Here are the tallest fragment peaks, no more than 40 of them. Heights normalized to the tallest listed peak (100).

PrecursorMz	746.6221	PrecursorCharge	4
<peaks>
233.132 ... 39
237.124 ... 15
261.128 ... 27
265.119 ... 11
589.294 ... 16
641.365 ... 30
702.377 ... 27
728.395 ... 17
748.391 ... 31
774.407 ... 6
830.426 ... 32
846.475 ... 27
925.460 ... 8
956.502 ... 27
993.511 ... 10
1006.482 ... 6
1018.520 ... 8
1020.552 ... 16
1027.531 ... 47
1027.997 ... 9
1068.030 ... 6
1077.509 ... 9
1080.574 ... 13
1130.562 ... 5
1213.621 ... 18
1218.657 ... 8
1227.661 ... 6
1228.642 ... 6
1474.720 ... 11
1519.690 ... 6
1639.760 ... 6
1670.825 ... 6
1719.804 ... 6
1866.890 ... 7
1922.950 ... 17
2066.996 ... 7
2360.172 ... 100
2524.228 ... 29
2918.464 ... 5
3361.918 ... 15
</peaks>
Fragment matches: 233.132: a2, 237.124: internal-TY-CO, 261.128: b2, 265.119: internal-TY, 641.365: y7, 728.395: y8, 956.502: y10, 1027.531: y11, 1068.030: y19^2, 1213.621: y12, 2360.172: y21
Peptide matches:
- M(+15.99)LTVYPQTK(+57.02)TYFSHWADLSPGSGPVK (20%)
- M(+15.99)LTVYPQTKTYFSH(+57.02)WADLSPGSGPVK (15%)
Localization is not certain.
Precursor neutral mass: 2982.459 Da

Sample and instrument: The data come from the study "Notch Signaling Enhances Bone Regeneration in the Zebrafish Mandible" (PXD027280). Species of origin: Danio rerio. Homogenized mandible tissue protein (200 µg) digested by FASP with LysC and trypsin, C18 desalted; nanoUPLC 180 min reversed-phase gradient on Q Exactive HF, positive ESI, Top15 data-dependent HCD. The sample: material: regenerating mandible tissue. Peptides were generated by digestion with trypsin. What were the spectra measured on? Q Exactive HF. Multiply charged fragments may be listed at their singly charged m/z, since the data were charge-deconvoluted.